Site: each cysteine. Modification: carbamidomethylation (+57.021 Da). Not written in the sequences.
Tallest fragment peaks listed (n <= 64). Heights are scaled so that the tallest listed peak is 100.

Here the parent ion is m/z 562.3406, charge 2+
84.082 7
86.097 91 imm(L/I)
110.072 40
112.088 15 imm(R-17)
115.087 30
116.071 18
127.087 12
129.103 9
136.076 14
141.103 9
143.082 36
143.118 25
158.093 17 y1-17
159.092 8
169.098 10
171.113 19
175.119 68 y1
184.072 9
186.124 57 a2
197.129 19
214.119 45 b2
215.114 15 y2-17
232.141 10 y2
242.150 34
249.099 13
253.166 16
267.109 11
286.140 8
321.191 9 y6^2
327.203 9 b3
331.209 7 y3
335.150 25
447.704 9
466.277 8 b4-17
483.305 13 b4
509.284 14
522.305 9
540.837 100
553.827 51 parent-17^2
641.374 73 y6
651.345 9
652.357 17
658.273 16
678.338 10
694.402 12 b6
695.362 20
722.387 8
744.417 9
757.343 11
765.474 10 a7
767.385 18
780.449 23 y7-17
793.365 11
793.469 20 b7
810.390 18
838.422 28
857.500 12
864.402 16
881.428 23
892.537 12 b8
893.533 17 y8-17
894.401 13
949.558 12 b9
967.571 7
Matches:
* (+43.01)-GIIRPNVVGR [very likely]
PTMs: carbamylation on the N-terminus
Molecular formula: C48H86N18O13
Calculated monoisotopic mass: 1122.6622 Da
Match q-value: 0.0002
Protein's organism: Candidatus Nitrospira
Order not shown by the fragments: G1-I2, P5-N6

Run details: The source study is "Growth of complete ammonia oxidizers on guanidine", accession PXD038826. Origin (species): Candidatus Nitrospira inopinata. Cleaved with trypsin. These are HCD spectra acquired on Q Exactive HF.